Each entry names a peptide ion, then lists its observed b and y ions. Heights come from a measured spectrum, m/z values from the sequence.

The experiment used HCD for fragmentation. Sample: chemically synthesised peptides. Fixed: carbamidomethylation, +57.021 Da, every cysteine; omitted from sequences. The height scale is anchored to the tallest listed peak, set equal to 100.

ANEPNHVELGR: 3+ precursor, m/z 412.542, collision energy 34
175.119 = 18 (y_1)
186.087 = 38 (b_2)
232.140 = 21 (y_2)
315.130 = 4 (b_3)
345.224 = 53 (y_3)
355.701 = 52 (y_6++)
412.722 = 22 (y_7++)
461.249 = 30 (y_8++)
474.267 = 100 (y_4)
573.336 = 99 (y_5)
710.394 = 49 (y_6)
824.437 = 21 (y_7)
921.490 = 17 (y_8)

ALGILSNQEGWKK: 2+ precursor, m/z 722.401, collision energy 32
147.113 = 11 (y_1)
185.128 = 32 (b_2)
242.150 = 88 (b_3)
275.208 = 13 (y_2)
355.234 = 39 (b_4)
445.230 = 2 (y_7++)
461.287 = 5 (y_3)
468.318 = 4 (b_5)
488.746 = 7 (y_8++)
518.309 = 17 (y_4)
545.288 = 24 (y_9++)
601.830 = 9 (y_10++)
630.341 = 41 (y_11++)
647.351 = 9 (y_5)
686.883 = 11 (y_12++)
775.410 = 7 (y_6)
889.453 = 23 (y_7)
926.494 = 1 (b_9)
976.485 = 93 (y_8)
1089.569 = 100 (y_9)
1169.595 = 1 (b_11)
1202.653 = 6 (y_10)
1259.674 = 39 (y_11)

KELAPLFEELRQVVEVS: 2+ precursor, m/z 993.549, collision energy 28
205.118 = 4 (y_2)
258.145 = 11 (b_2)
334.161 = 2 (y_3)
371.229 = 12 (b_3)
433.229 = 2 (y_4)
442.266 = 63 (b_4)
539.319 = 1 (b_5)
652.403 = 8 (b_6)
727.904 = 5 (b_12++)
772.920 = 1 (y_13++)
777.438 = 29 (b_13++)
799.471 = 7 (b_7)
808.438 = 1 (y_14++)
816.457 = 6 (y_7)
826.972 = 52 (b_14++)
891.493 = 81 (b_15++)
928.514 = 4 (b_8)
929.541 = 9 (y_8)
941.028 = 100 (b_16++)
1057.556 = 4 (b_9)
1058.584 = 7 (y_9)
1170.641 = 2 (b_10)
1187.627 = 8 (y_10)
1334.695 = 6 (y_11)
1447.779 = 2 (y_12)
1544.832 = 16 (y_13)
1615.869 = 2 (y_14)

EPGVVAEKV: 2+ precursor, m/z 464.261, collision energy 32
118.086 = 13 (y_1)
227.103 = 3 (b_2)
246.181 = 77 (y_2)
273.168 = 7 (y_5++)
284.124 = 3 (b_3)
375.224 = 31 (y_3)
399.740 = 12 (y_8++)
446.261 = 92 (y_4)
545.329 = 100 (y_5)
553.298 = 3 (b_6)
644.398 = 4 (y_6)
701.419 = 34 (y_7)